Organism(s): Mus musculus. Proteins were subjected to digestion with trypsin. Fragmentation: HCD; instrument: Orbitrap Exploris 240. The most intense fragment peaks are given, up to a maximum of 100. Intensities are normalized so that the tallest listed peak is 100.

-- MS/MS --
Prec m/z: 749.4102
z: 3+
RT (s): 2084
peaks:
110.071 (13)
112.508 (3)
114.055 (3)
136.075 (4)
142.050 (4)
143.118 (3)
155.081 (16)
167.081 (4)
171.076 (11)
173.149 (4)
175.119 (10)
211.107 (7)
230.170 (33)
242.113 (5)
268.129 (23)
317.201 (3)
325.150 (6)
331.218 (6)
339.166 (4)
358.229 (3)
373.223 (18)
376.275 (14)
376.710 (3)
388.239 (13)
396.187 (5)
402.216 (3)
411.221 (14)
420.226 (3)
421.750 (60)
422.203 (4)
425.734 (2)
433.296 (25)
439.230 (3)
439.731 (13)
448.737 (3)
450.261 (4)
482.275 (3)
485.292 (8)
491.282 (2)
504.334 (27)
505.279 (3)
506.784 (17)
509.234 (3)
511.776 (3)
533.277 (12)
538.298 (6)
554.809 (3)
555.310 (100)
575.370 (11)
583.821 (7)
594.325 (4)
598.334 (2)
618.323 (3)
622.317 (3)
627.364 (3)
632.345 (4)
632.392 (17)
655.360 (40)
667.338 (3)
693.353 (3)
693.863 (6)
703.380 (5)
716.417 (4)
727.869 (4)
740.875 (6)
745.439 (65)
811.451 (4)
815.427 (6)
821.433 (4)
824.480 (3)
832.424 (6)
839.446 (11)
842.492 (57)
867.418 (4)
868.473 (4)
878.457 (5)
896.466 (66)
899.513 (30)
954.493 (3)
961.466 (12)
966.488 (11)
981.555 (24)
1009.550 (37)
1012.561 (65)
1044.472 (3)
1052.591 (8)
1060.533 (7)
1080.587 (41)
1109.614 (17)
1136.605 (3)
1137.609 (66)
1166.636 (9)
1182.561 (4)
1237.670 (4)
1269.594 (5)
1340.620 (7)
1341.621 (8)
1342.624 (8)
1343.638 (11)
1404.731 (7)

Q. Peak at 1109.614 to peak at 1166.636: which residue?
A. The spacing comes out at 57.022. That corresponds to glycine (G), residue mass 57.021.

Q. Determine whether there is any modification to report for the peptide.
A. Yes, it carries a TMT 6/10/11-plex tag on the N-terminus, oxidation on P4, oxidation on P13, oxidation on P16 and a TMT 6/10/11-plex tag on K21.

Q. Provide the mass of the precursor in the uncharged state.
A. 2245.209 Da [(m/z − 1.00728) × 3].

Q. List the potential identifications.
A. (+229.16)-TGPP(+15.99)GPSGIAGPP(+15.99)GPP(+15.99)GAAGK(+229.16)
How sure: good
Other candidates: none close

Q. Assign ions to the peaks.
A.
155.081: GP internal
171.076: P(+15.99)G internal
211.107: PP(+15.99) internal
230.170: tag ion
242.113: GPS internal
268.129: GPP(+15.99) internal
325.150: GPP(+15.99)G internal
331.218: b_1
339.166: AGPP(+15.99) internal
373.223: y_6++
376.275: y_1
388.239: b_2
421.750: y_7++
433.296: y_2
450.261: y_8++
485.292: b_3
504.334: y_3
506.784: y_9++
509.234: PP(+15.99)GPSG internal
555.310: y_10++
575.370: y_4
583.821: y_11++
598.334: b_4
627.364: a_5
632.392: y_5
655.360: b_5
745.439: y_6
811.451: a_7
821.433: b_7-H2O
839.446: b_7
842.492: y_7
868.473: a_8
878.457: b_8-H2O
896.466: b_8
899.513: y_8
981.555: a_9
1009.550: b_9
1012.561: y_9
1052.591: a_10
1080.587: b_10
1109.614: y_10
1137.609: b_11
1166.636: y_11
1237.670: y_12
1404.731: b_14

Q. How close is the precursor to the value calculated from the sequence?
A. The calculated m/z equals 749.4109; accordingly, the error equals -0.9 ppm.